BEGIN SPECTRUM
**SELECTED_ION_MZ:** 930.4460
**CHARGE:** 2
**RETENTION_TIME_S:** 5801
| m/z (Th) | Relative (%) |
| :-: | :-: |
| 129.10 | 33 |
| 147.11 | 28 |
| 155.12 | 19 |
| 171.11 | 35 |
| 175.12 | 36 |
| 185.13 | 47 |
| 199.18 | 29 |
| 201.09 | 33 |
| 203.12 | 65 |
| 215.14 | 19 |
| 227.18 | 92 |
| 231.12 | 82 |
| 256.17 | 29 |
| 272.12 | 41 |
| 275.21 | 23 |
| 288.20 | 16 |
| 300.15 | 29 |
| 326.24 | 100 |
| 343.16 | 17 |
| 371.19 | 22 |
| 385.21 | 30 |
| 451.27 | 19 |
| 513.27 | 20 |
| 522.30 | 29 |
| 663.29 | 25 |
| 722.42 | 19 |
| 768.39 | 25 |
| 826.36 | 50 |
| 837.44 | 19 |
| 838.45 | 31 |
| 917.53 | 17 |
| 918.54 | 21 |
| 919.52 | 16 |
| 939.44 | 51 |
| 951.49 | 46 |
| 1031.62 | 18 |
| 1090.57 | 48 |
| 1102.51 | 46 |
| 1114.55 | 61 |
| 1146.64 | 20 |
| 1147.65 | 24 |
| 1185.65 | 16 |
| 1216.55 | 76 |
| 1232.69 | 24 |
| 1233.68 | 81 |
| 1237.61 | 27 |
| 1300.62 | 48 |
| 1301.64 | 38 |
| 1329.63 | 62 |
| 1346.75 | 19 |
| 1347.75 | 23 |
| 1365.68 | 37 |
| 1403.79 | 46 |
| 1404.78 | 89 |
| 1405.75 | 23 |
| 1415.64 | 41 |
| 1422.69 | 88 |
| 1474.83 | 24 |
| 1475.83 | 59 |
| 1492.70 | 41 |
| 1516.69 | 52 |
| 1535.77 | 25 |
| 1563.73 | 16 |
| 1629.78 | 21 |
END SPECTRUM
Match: VMLTDGEYNDTVAYIR
Confidence in the match: very strong
Share of listed intensity explained: 23% | Cleavages seen: 12 of 15 | Residues whose order the peaks leave open: V1-M2, G6-E7, T11-V12
Assigned peaks: 175.12 y1; 203.12 a2; 231.12 b2; 288.20 y2; 451.27 y3; 522.30 y4; 722.42 y6; 837.44 y7; 951.49 y8; 1114.55 y9; 1300.62 y11; 1415.64 y12; 1516.69 y13; 1629.78 y14
Probable second peptide in the scan: LAAEAGLSDLSLEDVVKK [z=2] - 147.11 y1; 185.13 b2; 256.17 b3; 275.21 y2; 385.21 b4; 513.27 b6; 917.53 y8

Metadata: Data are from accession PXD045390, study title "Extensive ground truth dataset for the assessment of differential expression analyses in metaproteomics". Peptides were produced with trypsin as the protease. MS instrument: Orbitrap Exploris 480 | fragmentation: HCD.